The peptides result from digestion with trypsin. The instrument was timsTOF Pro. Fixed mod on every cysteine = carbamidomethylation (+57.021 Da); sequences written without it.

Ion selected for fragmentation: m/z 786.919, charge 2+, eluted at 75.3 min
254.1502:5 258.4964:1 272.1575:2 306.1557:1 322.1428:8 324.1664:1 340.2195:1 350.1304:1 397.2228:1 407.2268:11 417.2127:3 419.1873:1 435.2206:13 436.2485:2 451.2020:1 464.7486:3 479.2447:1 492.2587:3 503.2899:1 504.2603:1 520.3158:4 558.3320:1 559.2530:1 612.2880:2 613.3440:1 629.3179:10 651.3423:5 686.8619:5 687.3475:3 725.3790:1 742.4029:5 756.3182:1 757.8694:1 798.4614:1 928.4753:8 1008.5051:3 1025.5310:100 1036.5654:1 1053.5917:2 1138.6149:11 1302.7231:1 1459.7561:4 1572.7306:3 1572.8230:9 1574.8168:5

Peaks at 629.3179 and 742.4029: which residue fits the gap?
Spacing 113.0850 -> leucine or isoleucine (L/I), residue mass 113.0841.

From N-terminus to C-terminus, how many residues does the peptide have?
13 residues.

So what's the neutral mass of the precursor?
The neutral mass is 1571.823 Da, from (m/z − 1.00728) × 2.

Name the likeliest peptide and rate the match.
ISAYLPWIHSVMR
Conf.: confident
Next best: none close

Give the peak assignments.
b3-H2O at 254.1502; b3 at 272.1575; y2 at 306.1557; internal HSV at 324.1664; internal LPW at 397.2228; a4 at 407.2268; b4-H2O at 417.2127; b4 at 435.2206; y7++ at 464.7486; y4 at 492.2587; y8-H2O++ at 504.2603; y5-NH3 at 612.2880; y5 at 629.3179; y10++ at 651.3423; y11++ at 686.8619; y6-NH3 at 725.3790; y6 at 742.4029; y7 at 928.4753; y8-NH3 at 1008.5051; y8 at 1025.5310; y9 at 1138.6149; y12 at 1459.7561; prec at 1572.8230

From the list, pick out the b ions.
b3 and b4.

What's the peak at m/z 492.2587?
The signal at m/z 492.2587 corresponds to y4, namely the last 4 residues (SVMR), charge 1+.

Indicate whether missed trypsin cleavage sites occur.
Count: 0.

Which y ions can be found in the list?
y2, y4, y5, y6, y7, y8, y9, y10, y11 and y12.